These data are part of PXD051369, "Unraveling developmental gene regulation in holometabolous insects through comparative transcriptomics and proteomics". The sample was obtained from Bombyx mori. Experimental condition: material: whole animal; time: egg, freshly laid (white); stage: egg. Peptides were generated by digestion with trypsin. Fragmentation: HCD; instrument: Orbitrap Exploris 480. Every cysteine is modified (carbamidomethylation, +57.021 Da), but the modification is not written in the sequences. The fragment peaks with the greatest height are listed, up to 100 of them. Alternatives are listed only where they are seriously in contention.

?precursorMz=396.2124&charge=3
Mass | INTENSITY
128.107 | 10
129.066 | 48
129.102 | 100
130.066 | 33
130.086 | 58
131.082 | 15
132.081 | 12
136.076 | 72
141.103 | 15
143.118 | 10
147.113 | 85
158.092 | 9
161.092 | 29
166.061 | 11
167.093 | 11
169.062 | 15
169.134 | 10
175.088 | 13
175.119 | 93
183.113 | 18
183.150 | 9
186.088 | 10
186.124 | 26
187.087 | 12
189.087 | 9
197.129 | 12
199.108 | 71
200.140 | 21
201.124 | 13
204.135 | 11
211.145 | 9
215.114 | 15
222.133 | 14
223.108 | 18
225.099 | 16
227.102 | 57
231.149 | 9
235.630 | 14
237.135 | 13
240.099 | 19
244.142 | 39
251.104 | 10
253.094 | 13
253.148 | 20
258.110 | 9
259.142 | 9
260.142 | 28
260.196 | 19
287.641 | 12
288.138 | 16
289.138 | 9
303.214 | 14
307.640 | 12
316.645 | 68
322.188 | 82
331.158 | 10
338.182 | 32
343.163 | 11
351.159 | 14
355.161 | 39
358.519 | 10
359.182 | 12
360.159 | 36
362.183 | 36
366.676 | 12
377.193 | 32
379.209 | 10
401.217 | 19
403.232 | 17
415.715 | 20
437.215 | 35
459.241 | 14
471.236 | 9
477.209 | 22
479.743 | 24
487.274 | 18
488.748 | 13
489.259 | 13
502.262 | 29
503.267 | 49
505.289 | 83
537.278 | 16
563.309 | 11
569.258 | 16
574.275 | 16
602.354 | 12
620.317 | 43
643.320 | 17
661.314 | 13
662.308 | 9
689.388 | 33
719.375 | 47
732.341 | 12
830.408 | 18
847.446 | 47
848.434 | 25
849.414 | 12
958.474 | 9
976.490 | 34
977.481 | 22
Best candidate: LPEQVDW(+15.99)RK (probable)
Mods: oxidation on W7
Chemical formula: C53H83N15O16
Bond coverage: 7 of 8
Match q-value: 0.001
Observed mass: 1185.615 Da
Order not shown by the fragments: Q4-V5
What each peak is: y1 at 147.11, y2 at 303.21, y3 at 505.29, y3^2 at 253.15, y4 at 620.32, y6 at 847.45, y7 at 976.49, y7^2 at 488.75, y8^2 at 537.28, y8^3 at 358.52, b2 at 211.15, y1-H2O at 129.10, y1-NH3 at 130.09, y6-NH3^2 at 415.72, y7-H2O at 958.47, y7-H2O^2 at 479.74, a2 at 183.15, QVD internal at 343.16, PEQ internal at 355.16, PEQVD internal at 569.26